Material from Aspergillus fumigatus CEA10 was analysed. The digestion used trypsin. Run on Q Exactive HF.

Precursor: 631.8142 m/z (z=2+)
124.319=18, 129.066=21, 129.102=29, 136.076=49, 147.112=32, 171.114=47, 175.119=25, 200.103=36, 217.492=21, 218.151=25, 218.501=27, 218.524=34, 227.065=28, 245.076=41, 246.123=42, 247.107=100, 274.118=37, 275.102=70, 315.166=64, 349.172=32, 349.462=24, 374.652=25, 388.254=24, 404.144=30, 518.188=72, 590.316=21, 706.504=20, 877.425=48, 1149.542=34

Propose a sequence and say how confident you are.
#1 IGGSAGTELQSDK [0.99]

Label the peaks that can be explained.
129.102 y1-H2O | 147.112 y1 | 171.114 b2 | 315.166 b4 | 349.172 y3 | 590.316 y5 | 877.425 y8 | 1149.542 y12

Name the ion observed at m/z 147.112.
Peak m/z 147.112 -> y1: the last residue (K), charge 1+.

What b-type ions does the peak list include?
b2 and b4.

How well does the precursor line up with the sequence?
The m/z calculates to 631.8148, so the error is -0.9 ppm.